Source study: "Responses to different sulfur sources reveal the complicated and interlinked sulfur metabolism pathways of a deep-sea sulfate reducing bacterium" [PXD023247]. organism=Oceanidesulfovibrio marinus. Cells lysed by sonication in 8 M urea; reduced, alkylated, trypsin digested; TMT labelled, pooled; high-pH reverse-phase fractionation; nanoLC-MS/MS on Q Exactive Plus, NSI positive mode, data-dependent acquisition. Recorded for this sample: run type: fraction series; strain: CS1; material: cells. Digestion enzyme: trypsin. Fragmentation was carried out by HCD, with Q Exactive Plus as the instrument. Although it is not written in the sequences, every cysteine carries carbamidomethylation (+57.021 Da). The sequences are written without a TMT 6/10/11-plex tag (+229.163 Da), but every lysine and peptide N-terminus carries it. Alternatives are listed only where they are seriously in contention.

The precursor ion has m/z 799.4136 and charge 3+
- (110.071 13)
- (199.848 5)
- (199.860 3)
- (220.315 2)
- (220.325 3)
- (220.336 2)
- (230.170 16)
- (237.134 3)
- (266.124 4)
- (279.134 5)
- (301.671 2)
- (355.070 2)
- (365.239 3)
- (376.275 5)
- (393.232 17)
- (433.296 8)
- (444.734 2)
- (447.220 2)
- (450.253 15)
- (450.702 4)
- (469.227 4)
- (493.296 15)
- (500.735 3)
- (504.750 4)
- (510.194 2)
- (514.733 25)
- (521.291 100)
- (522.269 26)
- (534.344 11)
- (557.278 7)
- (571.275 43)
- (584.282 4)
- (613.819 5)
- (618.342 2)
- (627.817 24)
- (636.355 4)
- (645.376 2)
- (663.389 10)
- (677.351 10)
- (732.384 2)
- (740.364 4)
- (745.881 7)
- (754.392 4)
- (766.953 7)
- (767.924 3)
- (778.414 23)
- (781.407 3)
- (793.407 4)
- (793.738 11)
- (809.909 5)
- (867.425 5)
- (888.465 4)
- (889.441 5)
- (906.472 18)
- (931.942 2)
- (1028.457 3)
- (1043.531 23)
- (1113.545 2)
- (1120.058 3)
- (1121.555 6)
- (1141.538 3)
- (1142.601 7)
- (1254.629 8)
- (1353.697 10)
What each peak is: 376.275 y1 +K, 433.296 y2 +G, 534.344 y3 +T, 663.389 y4 +E, 778.414 y5 +D, 906.472 y6 +Q, 1043.531 y7 +H, 522.269 y7 2+, 1142.601 y8 +V, 447.220 b2 +GC, 584.282 b3 +H, 740.364 b5 +GV, 450.702 b6 2+ +C, 1028.457 b7 +Q, 514.733 b7 2+, 1141.538 b8 +L, 571.275 b8 2+, 1254.629 b9 +L, 627.817 b9 2+, 1353.697 b10 +V, 677.351 b10 2+, 745.881 b11 2+ +H, 809.909 b12 2+ +Q, 867.425 b13 2+ +D, 931.942 b14 2+ +E, 645.376 y4-H2O, 888.465 y6-H2O, 889.441 y6-NH3, 444.734 y6-H2O 2+, 1113.545 a8, 793.407 p-H2O 3+, 793.738 p-NH3 3+, 237.134 int(VH), 266.124 int(HQ), 510.194 int(HQDE), 110.071 H immonium, 230.170 tag ion
Sequence: GCHGVCQLLVHQDETGK
Confidence: almost certain, 99%
Alternative assignments: none
Modifications: only the fixed ones | Chemical formula: C95[13C]8H168N28[15N]2O31S2 | Monoisotopic mass: 2395.2142 Da | Mass error: +2.0 ppm | Matched intensity: 61% | Backbone bonds with an ion: 14 of 16 | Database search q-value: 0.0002 | Neutral mass: 2395.219 Da | Residues whose order the peaks leave open: G1-C2, G4-V5